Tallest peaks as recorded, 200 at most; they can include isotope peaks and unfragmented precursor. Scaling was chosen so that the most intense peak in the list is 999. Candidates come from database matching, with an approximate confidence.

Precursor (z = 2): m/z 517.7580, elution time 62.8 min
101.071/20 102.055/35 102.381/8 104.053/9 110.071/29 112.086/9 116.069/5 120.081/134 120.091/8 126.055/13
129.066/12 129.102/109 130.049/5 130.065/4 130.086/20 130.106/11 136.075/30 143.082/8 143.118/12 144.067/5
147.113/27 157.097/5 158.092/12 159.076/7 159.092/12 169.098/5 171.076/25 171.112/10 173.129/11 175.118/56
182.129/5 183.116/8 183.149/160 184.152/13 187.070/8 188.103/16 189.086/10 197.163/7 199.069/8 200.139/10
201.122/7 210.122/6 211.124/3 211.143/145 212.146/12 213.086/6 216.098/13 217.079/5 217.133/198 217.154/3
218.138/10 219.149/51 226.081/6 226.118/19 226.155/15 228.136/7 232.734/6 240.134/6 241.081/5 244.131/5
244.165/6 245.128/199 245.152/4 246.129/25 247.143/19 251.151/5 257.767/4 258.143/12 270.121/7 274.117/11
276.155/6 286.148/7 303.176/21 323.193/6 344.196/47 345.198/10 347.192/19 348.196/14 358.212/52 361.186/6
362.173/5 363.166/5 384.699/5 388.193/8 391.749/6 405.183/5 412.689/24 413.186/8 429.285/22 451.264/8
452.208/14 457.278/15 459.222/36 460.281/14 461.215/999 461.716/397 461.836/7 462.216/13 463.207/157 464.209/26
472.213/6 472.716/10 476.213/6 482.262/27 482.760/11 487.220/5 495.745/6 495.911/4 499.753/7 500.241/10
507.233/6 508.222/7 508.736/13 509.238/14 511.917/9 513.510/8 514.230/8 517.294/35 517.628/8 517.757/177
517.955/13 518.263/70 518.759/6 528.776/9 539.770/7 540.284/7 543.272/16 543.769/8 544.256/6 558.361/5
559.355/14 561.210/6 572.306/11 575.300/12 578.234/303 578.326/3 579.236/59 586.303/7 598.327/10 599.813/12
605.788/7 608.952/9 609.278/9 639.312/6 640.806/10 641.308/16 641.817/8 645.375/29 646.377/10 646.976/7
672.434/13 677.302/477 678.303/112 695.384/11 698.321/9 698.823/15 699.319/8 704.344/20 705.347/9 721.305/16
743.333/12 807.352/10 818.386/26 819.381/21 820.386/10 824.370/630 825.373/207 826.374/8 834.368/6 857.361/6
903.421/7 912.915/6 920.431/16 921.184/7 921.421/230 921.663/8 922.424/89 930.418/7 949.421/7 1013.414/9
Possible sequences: {"LPFVDC[+57.0215]GAR": "firm, 99%"}
Molecular formula: C45H71N13O13S
Theoretical neutral mass: 1033.5015 Da
Matched intensity: 79%
Observed mass: 1033.501 Da
Specificity: one end was not made by the enzyme
Annotated peaks: 175.118 y1, 303.176 y3, 463.207 y4, 578.234 y5, 677.302 y6, 824.370 y7, 412.689 y7 2+, 921.421 y8, 461.215 y8 2+, 211.143 b2, 358.212 b3, 457.278 b4, 572.306 b5, 158.092 y1-NH3, 286.148 y3-NH3, 561.210 y5-NH3, 452.208 y8-H2O 2+, 183.149 a2, 429.285 a4, 509.238 precursor-NH3 2+, 517.757 precursor 2+, 101.071 int(GA-CO), 129.066 int(GA), 217.133 int(PF-CO), 219.149 int(FV-CO), 245.128 int(PF), 247.143 int(FV), 344.196 int(PFV), 362.173 int(FVD), 459.222 int(PFVD), 112.086 R-NH3 immonium, 120.081 F immonium, 184.152 a2 isotope, 212.146 b2 isotope, 218.138 int(PF-CO) isotope, 246.129 int(PF) isotope, 345.198 int(PFV) isotope, 461.716 y8 2+ isotope, 462.216 y8 2+ 2nd isotope, 464.209 y4 isotope, 518.263 precursor 2+ isotope, 579.236 y5 isotope, 678.303 y6 isotope, 825.373 y7 isotope, 826.374 y7 2nd isotope, 922.424 y8 isotope

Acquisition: Metaproteomic survey of 17 fermented foods, each analysed in triplicate, to measure how much microbial protein contributes to the food proteome. This subset holds three tempeh runs. Bead-beating lysis in 5% SDS, S-Trap digestion with trypsin, 1 µg peptides on 75 cm PepMap C18 nanoLC, 140 min gradient, Orbitrap Exploris 480 DDA top-15. The sample: material: tempeh; extract: SDS lysate, S-Trap tryptic peptides. Proteins were proteolysed with trypsin. These are HCD spectra acquired on Orbitrap Exploris 480.